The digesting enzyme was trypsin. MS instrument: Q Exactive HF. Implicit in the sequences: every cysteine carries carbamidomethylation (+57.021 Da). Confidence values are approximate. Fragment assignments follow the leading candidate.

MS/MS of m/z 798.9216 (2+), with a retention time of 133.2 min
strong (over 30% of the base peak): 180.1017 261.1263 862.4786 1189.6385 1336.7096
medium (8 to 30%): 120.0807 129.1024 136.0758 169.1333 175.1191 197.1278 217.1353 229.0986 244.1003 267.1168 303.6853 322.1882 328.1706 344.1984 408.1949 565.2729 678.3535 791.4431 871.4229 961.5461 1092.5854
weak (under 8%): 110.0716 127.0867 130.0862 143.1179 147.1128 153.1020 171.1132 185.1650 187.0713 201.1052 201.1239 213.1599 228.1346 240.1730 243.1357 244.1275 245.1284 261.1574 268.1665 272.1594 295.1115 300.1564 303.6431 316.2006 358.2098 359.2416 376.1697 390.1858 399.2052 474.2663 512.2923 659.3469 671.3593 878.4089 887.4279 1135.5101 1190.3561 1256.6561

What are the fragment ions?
{"y1 +R": 175.1191, "y2 +F": 322.1882, "y4 +NE": 565.2729, "y5 +L": 678.3535, "y6 +L": 791.4431, "y7 +A": 862.4786, "y8 +V": 961.5461, "y9 +M": 1092.5854, "y10 +P": 1189.6385, "y11 +F": 1336.7096, "b2 +IM[Oxidation]": 261.1263, "b3 +F": 408.1949, "b2-CH4SO": 197.1278, "b3-CH4SO": 344.1984, "b3-H2O": 390.1858, "b6-CH4SO": 671.3593, "internal VA-CO": 143.1179, "internal VA": 171.1132, "internal PM-CO": 201.1052, "internal FP-CO": 217.1353, "internal LN": 228.1346, "internal PM": 229.0986, "internal FP": 245.1284, "internal M[Oxidation]F-CO": 267.1168, "internal M[Oxidation]F": 295.1115, "internal PMV": 328.1706, "internal FPM": 376.1697, "internal PMVA": 399.2052, "internal PMVAL": 512.2923, "immonium F": 120.0807}

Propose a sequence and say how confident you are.
IM[Oxidation]FPMVALLNEFR - highly likely

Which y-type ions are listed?
y1, y2, y4, y5, y6, y7, y8, y9, y10 and y11.